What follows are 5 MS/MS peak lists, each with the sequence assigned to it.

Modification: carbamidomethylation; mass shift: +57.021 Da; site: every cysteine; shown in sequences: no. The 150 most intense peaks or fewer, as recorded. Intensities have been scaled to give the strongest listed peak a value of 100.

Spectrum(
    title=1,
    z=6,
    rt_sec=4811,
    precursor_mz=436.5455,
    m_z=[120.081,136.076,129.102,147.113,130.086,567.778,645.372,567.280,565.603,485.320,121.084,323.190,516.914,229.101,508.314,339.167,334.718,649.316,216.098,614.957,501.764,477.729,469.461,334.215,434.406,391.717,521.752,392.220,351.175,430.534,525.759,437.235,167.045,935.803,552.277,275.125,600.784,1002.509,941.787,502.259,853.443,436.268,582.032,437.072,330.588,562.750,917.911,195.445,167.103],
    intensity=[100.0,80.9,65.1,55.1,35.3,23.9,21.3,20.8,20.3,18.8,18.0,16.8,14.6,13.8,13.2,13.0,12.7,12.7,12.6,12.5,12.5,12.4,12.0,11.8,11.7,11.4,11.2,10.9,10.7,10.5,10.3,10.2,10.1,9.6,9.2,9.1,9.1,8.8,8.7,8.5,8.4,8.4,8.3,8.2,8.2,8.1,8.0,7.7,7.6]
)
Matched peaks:
m/z 147.113: y1+
m/z 508.314: y4+
m/z 645.372: y5+
m/z 323.190: y5++
m/z 391.717: y6++
m/z 1002.509: y8+
m/z 501.764: y8++
m/z 567.280: y9++
m/z 565.603: y13+++
m/z 216.098: b2+
m/z 129.102: y1-H2O+
m/z 130.086: y1-NH3+
m/z 525.759: b9-NH3++
m/z 275.125: internal HH
m/z 120.081: F immonium
m/z 136.076: Y immonium
m/z 121.084: F immonium iso1
m/z 392.220: y6++ iso1
m/z 567.778: y9++ iso1
Peptide candidates:
  TNNSVRTFFNHYMGYHHFTLK	good
Monoisotopic mass: 2613.2335 Da; Precursor mass error: -1.6 ppm; Protein match: Zinc finger protein Xfin-like (LOC113502147, A0A7E5WG01)

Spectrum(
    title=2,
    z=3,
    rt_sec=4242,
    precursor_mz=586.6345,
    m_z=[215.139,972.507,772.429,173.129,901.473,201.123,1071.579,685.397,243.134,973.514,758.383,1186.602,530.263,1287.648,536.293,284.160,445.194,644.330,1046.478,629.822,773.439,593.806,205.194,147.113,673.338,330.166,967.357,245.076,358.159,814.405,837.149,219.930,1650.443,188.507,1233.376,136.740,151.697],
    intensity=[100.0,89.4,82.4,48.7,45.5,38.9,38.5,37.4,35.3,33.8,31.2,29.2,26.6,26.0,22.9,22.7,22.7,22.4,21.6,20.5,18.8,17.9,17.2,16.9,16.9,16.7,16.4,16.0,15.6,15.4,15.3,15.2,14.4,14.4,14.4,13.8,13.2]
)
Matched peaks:
m/z 147.113: y1+
m/z 685.397: y6+
m/z 772.429: y7+
m/z 901.473: y8+
m/z 972.507: y9+
m/z 1071.579: y10+
m/z 536.293: y10++
m/z 1186.602: y11+
m/z 593.806: y11++
m/z 1287.648: y12+
m/z 644.330: y12++
m/z 758.383: y14++
m/z 243.134: b2+
m/z 358.159: b3+
m/z 215.139: a2+
m/z 330.166: a3+
m/z 245.076: internal ED
m/z 445.194: internal DLTD
m/z 773.439: y7+ iso1
m/z 973.514: y9+ iso1
Peptide candidates:
  IEDLTDVAESPLRGDK	firm
Monoisotopic mass: 1756.8843 Da; Precursor mass error: -1.5 ppm

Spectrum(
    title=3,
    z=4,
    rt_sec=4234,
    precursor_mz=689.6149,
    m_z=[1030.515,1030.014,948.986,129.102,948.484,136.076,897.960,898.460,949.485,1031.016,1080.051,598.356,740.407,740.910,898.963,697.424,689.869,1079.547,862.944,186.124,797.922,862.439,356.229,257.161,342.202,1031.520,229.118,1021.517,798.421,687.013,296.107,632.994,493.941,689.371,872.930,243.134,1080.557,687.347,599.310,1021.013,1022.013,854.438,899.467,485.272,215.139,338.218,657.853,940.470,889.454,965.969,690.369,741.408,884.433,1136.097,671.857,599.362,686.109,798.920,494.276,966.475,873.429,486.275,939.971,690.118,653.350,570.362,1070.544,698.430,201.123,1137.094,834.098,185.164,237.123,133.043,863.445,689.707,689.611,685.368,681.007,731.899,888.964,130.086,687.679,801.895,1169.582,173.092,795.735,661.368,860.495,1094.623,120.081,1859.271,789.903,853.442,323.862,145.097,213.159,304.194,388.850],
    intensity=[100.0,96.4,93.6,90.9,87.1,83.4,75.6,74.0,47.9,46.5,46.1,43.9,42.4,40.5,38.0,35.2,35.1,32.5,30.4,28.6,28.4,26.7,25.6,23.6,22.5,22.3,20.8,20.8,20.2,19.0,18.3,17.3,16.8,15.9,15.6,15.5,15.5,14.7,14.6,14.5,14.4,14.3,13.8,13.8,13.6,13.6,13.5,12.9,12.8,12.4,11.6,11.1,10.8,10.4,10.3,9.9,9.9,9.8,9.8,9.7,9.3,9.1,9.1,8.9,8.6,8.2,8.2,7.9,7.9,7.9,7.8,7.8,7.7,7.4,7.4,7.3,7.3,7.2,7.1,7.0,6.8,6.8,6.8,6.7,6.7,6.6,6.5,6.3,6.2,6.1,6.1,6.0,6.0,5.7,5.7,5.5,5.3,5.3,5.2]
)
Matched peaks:
m/z 661.368: y10++
m/z 740.407: y12++
m/z 493.941: y12+++
m/z 797.922: y13++
m/z 862.439: y14++
m/z 897.960: y15++
m/z 948.484: y16++
m/z 1030.014: y17++
m/z 687.013: y17+++
m/z 1079.547: y18++
m/z 1136.097: y19++
m/z 671.857: y23++++
m/z 257.161: b3+
m/z 356.229: b4+
m/z 485.272: b5+
m/z 598.356: b6+
m/z 697.424: b7+
m/z 860.495: b8+
m/z 129.102: y1-H2O+
m/z 130.086: y1-NH3+
m/z 731.899: y12-NH3++
m/z 853.442: y14-H2O++
m/z 889.454: y15-NH3++
m/z 939.971: y16-NH3++
m/z 1021.013: y17-H2O++
m/z 1070.544: y18-H2O++
m/z 120.081: b3-H2O++
m/z 338.218: b4-H2O+
m/z 570.362: a6+
m/z 689.611: precursor++++
m/z 145.097: internal TA-CO
m/z 173.092: internal TA
m/z 185.164: internal LV-CO
m/z 186.124: internal GK
m/z 201.123: internal TV
m/z 213.159: internal LV
m/z 215.139: internal EL-CO
m/z 229.118: internal VE
m/z 243.134: internal EL
m/z 342.202: internal VEL
m/z 136.076: Y immonium
m/z 486.275: b5+ iso1
m/z 494.276: y12+++ iso1
m/z 599.362: b6+ iso1
m/z 687.347: y17+++ iso1
m/z 687.679: y17+++ iso2
m/z 698.430: b7+ iso1
m/z 740.910: y12++ iso1
m/z 741.408: y12++ iso2
m/z 798.421: y13++ iso1
m/z 798.920: y13++ iso2
m/z 862.944: y14++ iso1
m/z 863.445: y14++ iso2
m/z 898.460: y15++ iso1
m/z 898.963: y15++ iso2
m/z 899.467: y15++ iso3
m/z 940.470: y16-NH3++ iso1
m/z 948.986: y16++ iso1
m/z 949.485: y16++ iso2
m/z 1021.517: y17-H2O++ iso1
m/z 1022.013: y17-H2O++ iso2
m/z 1030.515: y17++ iso1
m/z 1031.016: y17++ iso2
m/z 1031.520: y17++ iso3
m/z 1080.051: y18++ iso1
m/z 1080.557: y18++ iso2
Peptide candidates:
  AGKVELVYTAEDGTVERRPLYNFK	good
Monoisotopic mass: 2754.4341 Da; Precursor mass error: -1.3 ppm; Protein match: Isocitrate dehydrogenase [NADP] (LOC113492710, A0A7E5VCU5)

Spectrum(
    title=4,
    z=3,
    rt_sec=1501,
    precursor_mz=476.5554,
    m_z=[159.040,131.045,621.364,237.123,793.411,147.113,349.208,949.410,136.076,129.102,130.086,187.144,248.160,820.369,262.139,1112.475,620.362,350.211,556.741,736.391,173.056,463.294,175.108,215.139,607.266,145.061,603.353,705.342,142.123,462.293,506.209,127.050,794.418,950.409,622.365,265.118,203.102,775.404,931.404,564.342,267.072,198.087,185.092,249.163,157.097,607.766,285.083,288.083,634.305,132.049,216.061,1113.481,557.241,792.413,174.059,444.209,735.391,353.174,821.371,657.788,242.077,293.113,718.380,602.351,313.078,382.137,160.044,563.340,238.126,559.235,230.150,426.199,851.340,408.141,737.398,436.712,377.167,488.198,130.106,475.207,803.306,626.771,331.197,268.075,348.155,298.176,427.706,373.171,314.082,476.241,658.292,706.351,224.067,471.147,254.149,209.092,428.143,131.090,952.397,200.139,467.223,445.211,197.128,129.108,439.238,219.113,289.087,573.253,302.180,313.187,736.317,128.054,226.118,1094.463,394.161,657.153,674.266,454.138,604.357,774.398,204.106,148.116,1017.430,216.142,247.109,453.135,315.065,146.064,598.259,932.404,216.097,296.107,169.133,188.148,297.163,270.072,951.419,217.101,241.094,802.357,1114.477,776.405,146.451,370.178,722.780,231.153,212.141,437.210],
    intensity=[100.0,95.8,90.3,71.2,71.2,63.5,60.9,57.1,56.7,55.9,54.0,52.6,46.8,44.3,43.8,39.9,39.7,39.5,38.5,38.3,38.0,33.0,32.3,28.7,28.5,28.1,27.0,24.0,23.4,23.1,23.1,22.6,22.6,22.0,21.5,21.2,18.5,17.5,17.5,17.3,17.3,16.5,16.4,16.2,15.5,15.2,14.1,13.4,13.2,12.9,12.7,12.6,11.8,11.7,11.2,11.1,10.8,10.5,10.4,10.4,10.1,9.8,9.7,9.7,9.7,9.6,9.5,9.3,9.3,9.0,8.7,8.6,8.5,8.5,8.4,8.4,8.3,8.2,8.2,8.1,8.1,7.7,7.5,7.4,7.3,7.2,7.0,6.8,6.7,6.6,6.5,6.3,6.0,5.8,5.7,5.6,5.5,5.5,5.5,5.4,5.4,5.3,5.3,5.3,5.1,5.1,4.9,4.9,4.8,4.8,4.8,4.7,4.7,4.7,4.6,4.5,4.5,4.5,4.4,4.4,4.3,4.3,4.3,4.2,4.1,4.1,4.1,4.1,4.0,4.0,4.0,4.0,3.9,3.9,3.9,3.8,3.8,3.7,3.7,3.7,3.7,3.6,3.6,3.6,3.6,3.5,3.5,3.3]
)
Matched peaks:
m/z 147.113: y1+
m/z 262.139: y2+
m/z 377.167: y3+
m/z 506.209: y4+
m/z 634.305: y5+
m/z 705.342: y6+
m/z 353.174: y6++
m/z 820.369: y7+
m/z 949.410: y8+
m/z 1112.475: y9+
m/z 556.741: y9++
m/z 607.266: y10++
m/z 657.788: y11++
m/z 215.139: b2+
m/z 129.102: y1-H2O+
m/z 130.086: y1-NH3+
m/z 488.198: y4-H2O+
m/z 802.357: y7-H2O+
m/z 931.404: y8-H2O+
m/z 1094.463: y9-H2O+
m/z 598.259: y10-H2O++
m/z 197.128: b2-H2O+
m/z 298.176: b3-H2O+
m/z 187.144: a2+
m/z 373.171: internal KED
m/z 394.161: internal TYE
m/z 408.141: internal YED
m/z 444.209: internal EDAK
m/z 136.076: Y immonium
m/z 130.106: y1-H2O+ iso1
m/z 131.090: y1-NH3+ iso1
m/z 148.116: y1+ iso1
m/z 188.148: a2+ iso1
m/z 216.142: b2+ iso1
m/z 445.211: internal EDAK iso1
m/z 557.241: y9++ iso1
m/z 607.766: y10++ iso1
m/z 658.292: y11++ iso1
m/z 706.351: y6+ iso1
m/z 821.371: y7+ iso1
m/z 932.404: y8-H2O+ iso1
m/z 950.409: y8+ iso1
m/z 951.419: y8+ iso2
m/z 1113.481: y9+ iso1
m/z 1114.477: y9+ iso2
Peptide candidates:
  ITTYEDAKEDDK	firm
Monoisotopic mass: 1426.6464 Da; Precursor mass error: -1.4 ppm; Protein match: Titin isoform X1 (LOC113495447, A0A7E5VNR1)

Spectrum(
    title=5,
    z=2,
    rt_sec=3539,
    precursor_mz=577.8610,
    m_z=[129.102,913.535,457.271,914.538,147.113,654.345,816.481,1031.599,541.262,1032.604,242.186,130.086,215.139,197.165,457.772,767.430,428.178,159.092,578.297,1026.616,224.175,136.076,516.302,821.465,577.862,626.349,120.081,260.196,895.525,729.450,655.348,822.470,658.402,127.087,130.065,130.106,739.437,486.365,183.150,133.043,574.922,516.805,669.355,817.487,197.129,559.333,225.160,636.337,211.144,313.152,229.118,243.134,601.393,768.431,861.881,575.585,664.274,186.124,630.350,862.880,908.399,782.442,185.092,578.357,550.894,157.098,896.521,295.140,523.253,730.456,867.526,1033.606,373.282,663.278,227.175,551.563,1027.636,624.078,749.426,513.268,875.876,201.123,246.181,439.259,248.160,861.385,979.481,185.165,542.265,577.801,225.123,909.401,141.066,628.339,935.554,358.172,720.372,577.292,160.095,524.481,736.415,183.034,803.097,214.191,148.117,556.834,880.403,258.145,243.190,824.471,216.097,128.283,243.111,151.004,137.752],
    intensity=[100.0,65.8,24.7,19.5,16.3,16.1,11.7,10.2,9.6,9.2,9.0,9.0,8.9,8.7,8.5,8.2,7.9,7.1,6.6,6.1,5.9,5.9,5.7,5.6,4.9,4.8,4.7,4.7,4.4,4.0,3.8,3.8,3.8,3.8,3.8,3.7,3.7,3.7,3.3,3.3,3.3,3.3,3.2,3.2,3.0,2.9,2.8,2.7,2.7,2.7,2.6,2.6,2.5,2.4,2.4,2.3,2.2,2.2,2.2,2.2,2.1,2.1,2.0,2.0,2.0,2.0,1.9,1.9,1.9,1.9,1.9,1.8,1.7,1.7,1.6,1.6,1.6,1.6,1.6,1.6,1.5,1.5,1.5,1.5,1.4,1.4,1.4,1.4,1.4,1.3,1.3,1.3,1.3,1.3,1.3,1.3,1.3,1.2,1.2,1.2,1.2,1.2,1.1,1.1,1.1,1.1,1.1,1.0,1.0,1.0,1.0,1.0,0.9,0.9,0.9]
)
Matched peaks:
m/z 147.113: y1+
m/z 260.196: y2+
m/z 373.282: y3+
m/z 486.365: y4+
m/z 601.393: y5+
m/z 729.450: y6+
m/z 816.481: y7+
m/z 913.535: y8+
m/z 457.271: y8++
m/z 1026.616: y9+
m/z 242.186: b2+
m/z 669.355: b6+
m/z 782.442: b7+
m/z 895.525: b8+
m/z 129.102: y1-H2O+
m/z 130.086: y1-NH3+
m/z 224.175: b2-H2O+
m/z 225.160: b2-NH3+
m/z 439.259: b8-H2O++
m/z 214.191: a2+
m/z 867.526: a8+
m/z 577.862: precursor++
m/z 295.140: internal PSQ-H2O
m/z 313.152: internal PSQ
m/z 428.178: internal PSQD
m/z 541.262: internal PSQDL
m/z 654.345: internal PSQDLL
m/z 130.106: y1-H2O+ iso1
m/z 148.117: y1+ iso1
m/z 243.190: b2+ iso1
m/z 457.772: y8++ iso1
m/z 542.265: internal PSQDL iso1
m/z 655.348: internal PSQDLL iso1
m/z 730.456: y6+ iso1
m/z 817.487: y7+ iso1
m/z 896.521: b8+ iso1
m/z 914.538: y8+ iso1
Peptide candidates:
  KLPSQDLLIK	firm
Monoisotopic mass: 1153.7071 Da; Precursor mass error: +0.3 ppm; Protein match: Zinc finger protein Xfin-like (LOC113492953, A0A7E5VE32)

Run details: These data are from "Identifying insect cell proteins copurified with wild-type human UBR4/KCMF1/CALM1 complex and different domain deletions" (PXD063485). Source organism: Trichoplusia ni. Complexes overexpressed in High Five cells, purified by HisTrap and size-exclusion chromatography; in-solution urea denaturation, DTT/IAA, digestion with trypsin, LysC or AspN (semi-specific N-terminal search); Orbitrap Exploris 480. Experimental condition: strain: High Five cells; material: purified recombinant human UBR4/KCMF1/CALM1 complex with copurified insect proteins; extract: HisTrap affinity and size-exclusion purification. Proteolysis: trypsin. Recorded with HCD fragmentation (instrument: Orbitrap Exploris 480).